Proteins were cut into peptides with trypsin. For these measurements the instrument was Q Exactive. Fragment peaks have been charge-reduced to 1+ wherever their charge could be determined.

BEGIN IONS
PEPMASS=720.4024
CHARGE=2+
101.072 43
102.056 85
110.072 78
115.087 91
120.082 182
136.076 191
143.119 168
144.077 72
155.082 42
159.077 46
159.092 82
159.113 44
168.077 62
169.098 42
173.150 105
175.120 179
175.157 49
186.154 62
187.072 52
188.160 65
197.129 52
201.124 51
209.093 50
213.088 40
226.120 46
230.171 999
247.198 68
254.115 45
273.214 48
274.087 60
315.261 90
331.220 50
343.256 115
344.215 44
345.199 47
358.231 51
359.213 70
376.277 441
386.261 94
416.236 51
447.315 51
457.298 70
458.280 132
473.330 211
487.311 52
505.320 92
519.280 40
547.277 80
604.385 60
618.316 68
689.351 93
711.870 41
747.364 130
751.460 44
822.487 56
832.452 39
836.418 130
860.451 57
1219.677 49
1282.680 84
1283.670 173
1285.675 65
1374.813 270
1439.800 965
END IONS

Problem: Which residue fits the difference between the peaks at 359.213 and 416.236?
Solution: Subtraction gives 57.023, which matches the residue mass of glycine (G) (57.021).

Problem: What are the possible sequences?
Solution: [TMT6plex]-EGMAAFVEK[TMT6plex]
Estimated confidence: secure

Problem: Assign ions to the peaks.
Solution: 102.056 -> imm. E; 120.082 -> imm. F; 230.171 -> whole tag; 331.220 -> a1; 359.213 -> b1; 376.277 -> y1; 416.236 -> b2; 487.311 -> y2-H2O; 505.320 -> y2; 519.280 -> a3; 547.277 -> b3; 604.385 -> y3; 618.316 -> b4; 689.351 -> b5; 751.460 -> y4; 822.487 -> y5; 836.418 -> b6; 1439.800 -> parent

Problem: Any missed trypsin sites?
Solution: Missed sites: 0.

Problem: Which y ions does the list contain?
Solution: y1, y2, y3, y4 and y5.

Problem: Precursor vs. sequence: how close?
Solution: The computed m/z is 720.4021; the error is therefore +0.5 ppm.

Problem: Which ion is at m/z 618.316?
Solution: Peak m/z 618.316 -> b4: the first 4 residues (EGMA), charge 1+.